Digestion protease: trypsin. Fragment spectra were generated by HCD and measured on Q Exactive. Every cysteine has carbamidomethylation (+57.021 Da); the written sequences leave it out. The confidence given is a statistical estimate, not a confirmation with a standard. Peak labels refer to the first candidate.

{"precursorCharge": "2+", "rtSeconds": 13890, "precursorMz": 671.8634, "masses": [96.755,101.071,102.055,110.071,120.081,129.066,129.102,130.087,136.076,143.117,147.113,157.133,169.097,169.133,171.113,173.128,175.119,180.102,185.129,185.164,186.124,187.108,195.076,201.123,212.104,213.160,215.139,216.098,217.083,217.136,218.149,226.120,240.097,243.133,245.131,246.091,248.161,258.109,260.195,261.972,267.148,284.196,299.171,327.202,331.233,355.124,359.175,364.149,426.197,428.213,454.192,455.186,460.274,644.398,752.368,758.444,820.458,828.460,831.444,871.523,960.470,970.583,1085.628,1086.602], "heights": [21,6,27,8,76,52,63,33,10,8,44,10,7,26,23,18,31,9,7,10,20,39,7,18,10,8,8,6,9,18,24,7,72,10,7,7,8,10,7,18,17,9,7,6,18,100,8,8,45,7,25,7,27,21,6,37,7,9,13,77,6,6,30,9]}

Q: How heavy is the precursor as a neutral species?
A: 1341.712 Da, calculated as (m/z − 1.00728) × 2.

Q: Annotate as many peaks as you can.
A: {"y1 +K": 147.113, "y2 +A": 218.149, "y3 +L": 331.233, "y4 +E": 460.274, "y6 +AI": 644.398, "y7 +N": 758.444, "y8 +L": 871.523, "y9 +V": 970.583, "y10 +D": 1085.628, "b2 +EQ": 258.109, "y1-H2O": 129.102, "y1-NH3": 130.087, "y2-NH3": 201.123, "b2-H2O": 240.097, "b3-H2O": 355.124, "b4-H2O": 454.192, "b4-NH3": 455.186, "b7-H2O": 752.368, "a1": 102.055, "int. AI-CO": 157.133, "int. AI": 185.129, "int. VL-CO": 185.164, "int. VL": 213.160, "int. IE-CO": 215.139, "int. IE": 243.133, "int. LNA": 299.171, "int. VLN": 327.202, "int. NAIE": 428.213, "Q immonium": 101.071}

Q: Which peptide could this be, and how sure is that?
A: EQDVLNAIELAK (firm)

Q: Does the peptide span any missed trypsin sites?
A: None were missed.

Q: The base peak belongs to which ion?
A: The ion observed at m/z 355.124 is b3-H2O. It represents the first 3 residues (EQD), charge 1+ after loss of water.